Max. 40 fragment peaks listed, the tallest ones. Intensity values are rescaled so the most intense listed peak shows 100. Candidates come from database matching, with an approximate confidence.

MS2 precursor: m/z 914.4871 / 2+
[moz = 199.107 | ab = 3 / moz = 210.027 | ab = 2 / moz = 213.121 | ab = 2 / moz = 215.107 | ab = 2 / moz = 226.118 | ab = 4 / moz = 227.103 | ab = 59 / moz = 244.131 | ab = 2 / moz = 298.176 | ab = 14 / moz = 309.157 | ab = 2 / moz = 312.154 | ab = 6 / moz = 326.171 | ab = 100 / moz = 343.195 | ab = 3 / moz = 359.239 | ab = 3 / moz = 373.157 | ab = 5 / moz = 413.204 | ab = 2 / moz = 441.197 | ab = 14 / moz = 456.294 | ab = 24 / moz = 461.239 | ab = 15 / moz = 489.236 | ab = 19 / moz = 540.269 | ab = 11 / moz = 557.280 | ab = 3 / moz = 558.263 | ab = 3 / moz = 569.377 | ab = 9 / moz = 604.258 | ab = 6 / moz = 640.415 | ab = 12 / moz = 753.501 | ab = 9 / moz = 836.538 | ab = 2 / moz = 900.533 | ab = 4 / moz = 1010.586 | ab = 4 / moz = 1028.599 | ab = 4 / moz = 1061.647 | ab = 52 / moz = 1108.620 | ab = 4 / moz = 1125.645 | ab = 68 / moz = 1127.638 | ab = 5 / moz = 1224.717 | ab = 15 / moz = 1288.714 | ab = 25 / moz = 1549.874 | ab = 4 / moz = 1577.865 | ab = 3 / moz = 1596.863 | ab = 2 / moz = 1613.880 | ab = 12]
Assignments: y3 359.239 | y4 456.294 | y5 569.377 | y6 640.415 | y7 753.501 | y8 900.533 | y9 1028.599 | y10 1125.645 | y11 1288.714 | y14 1613.880 | b2 215.107 | b3 312.154 | b4 441.197 | b5 540.269 | y8-CH4SO 836.538 | y10-CH4SO 1061.647 | y10-NH3 1108.620 | y11-CH4SO 1224.717 | y14-CH4SO 1549.874 | y14-NH3 1596.863 | a4 413.204 | internal VPE 326.171 | internal PQM[Oxidation] 373.157 | internal PEVY 489.236 | internal PQM[Oxidation]LA 557.280
Possible identities: {"DVPEVYPQM[Oxidation]LALPIAR": 0.99}
Molecular formula: C83H134N20O24S
Monoisotopic mass: 1826.9601 Da
Explained intensity: 76%
Bond coverage: 12 of 15
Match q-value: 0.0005
Protein match: Lon protease homolog, mitochondrial (PIM1, P36775)
Protein positions: 174-189
Order taken from the database: D1-V2, I14-R16

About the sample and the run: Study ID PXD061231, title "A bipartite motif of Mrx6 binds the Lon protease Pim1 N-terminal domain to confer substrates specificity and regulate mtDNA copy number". The analysed material came from Saccharomyces cerevisiae. The sample: material: mitochondria. Peptides were generated by digestion with trypsin. Data were collected on impact II. Peaks come from MaxQuant's processed lists, in which most multiply charged fragments are given as 1+.